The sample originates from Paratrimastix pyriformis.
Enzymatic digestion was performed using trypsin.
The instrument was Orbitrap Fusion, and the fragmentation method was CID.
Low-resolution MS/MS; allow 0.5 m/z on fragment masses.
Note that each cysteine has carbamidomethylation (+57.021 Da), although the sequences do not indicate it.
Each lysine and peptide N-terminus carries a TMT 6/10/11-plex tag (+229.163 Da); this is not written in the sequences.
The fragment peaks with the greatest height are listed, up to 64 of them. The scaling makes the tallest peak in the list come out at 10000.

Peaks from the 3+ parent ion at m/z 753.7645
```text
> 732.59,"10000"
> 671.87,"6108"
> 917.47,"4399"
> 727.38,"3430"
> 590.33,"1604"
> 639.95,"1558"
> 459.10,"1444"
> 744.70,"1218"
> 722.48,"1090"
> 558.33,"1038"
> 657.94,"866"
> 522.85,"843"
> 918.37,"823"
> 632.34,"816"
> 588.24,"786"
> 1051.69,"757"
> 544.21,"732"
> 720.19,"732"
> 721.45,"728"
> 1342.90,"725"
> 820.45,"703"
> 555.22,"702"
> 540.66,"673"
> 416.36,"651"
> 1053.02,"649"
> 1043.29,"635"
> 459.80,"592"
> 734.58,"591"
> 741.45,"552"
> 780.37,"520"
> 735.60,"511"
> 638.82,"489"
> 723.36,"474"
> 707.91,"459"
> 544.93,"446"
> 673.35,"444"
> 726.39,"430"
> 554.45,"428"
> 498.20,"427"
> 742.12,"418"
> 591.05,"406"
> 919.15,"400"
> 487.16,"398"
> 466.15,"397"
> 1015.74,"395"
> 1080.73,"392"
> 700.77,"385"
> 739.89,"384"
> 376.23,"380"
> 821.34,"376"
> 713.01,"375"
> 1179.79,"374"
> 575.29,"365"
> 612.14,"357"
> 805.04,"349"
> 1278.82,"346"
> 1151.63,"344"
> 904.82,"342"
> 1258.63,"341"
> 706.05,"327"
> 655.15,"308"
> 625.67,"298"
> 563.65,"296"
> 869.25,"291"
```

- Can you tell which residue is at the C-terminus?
  Lysine (K).

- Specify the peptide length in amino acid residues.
  Peptide length = 14 residues.

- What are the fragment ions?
  376.23: y1, 575.29: y3, 632.34: y4, 820.45: y6, 917.47: y7, 459.10: y7++, 1151.63: y9, 734.58: b2, 1179.79: b6, 590.33: b6++, 1342.90: b7, 671.87: b7++, 558.33: y3-NH3, 821.34: y6 M+1, 918.37: y7 M+1

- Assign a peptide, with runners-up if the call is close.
  M(ox)KFNIAYPSTGAQK
Confidence in the match: 99%

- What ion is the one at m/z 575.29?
  The peak at m/z 575.29 comes from y3, that is, the last 3 residues (AQK), charge 1+.

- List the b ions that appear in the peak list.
  b2, b6 and b7.

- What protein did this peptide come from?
  40S ribosomal protein S6 (PAPYR_10162, A0ABQ8UC79), residues 1 to 14.